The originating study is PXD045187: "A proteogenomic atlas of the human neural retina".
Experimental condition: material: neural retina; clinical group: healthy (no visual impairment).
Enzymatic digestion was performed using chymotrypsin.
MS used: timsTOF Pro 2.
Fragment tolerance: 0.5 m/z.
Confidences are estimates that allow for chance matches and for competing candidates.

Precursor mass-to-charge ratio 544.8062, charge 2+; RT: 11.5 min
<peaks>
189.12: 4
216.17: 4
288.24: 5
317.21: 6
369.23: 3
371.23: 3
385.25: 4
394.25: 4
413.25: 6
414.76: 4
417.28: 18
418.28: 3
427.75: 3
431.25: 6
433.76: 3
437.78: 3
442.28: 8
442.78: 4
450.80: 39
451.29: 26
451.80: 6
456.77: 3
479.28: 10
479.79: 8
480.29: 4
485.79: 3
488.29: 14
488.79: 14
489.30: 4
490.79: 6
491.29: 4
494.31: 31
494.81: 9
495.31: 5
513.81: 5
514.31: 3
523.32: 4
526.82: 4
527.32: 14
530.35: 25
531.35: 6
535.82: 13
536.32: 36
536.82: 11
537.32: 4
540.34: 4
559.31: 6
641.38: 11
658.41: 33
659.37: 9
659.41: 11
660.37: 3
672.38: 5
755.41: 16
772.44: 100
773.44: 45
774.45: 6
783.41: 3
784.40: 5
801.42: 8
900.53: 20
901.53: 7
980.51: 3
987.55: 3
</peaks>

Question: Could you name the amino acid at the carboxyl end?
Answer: L/I, leucine or isoleucine.

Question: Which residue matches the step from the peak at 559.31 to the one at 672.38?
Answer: The observed gap, 113.07, agrees with the residue mass of leucine or isoleucine (L/I), 113.08.

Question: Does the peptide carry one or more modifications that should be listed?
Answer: None to report.

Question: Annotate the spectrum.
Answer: y2 +RL at 288.24, y3 +E at 417.28, y4 +I at 530.35, y5 +Q at 658.41, y6 +N at 772.44, y7 +K at 900.53, y7^2 at 450.80, y8 +S at 987.55, y8^2 at 494.31, b2 +TS at 189.12, b3 +K at 317.21, b4 +N at 431.25, b5 +Q at 559.31, b6 +I at 672.38, b7 +E at 801.42, b8^2 +R at 479.28, y5-NH3 at 641.38, y6-NH3 at 755.41, b4-H2O at 413.25, b7-H2O at 783.41, b7-NH3 at 784.40, prec-H2O^2 at 535.82, y3 13C at 418.28, y5 13C at 659.37, y6 13C at 773.44, y7 13C at 901.53

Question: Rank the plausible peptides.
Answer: TSKNQIERL, 99%

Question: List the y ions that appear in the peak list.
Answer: y2, y3, y4, y5, y6, y7 and y8.